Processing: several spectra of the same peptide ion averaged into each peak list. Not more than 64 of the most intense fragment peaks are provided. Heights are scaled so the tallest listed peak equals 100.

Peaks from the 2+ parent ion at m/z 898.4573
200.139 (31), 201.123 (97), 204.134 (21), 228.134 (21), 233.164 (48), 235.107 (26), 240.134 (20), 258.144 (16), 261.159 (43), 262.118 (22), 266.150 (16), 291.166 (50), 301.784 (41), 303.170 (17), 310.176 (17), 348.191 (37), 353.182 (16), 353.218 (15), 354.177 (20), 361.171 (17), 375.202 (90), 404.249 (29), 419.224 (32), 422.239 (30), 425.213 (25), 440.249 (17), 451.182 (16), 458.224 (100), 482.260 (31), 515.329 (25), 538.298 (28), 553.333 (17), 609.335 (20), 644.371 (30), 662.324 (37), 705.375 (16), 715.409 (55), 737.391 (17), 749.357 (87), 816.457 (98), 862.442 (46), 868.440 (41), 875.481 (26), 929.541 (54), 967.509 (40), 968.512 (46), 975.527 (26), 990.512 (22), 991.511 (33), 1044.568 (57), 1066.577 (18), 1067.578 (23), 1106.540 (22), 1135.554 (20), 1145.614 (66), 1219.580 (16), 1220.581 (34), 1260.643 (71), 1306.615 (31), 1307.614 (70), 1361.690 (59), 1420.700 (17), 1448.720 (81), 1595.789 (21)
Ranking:
- SLFSTDTDLTAENLLR (very strong)
PTMs: none | Cleavages seen: 11 of 15 | Protein: Diaminopimelate decarboxylase (lysA, P00861) | Taxon: Escherichia coli | Residues the ladder does not order: S1-L2, N13-R16
Identified fragments: b2 (201.123) | b3 (348.191) | internal FSTD (451.182) | y4 (515.329) | y5 (644.371) | y6 (715.409) | y7 (816.457) | y8 (929.541) | y9 (1044.568) | y10 (1145.614) | y11 (1260.643) | y12 (1361.690) | y13 (1448.720) | y14 (1595.789)

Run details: The sample was sourced from Escherichia coli. The spectra were recorded with HCD fragmentation.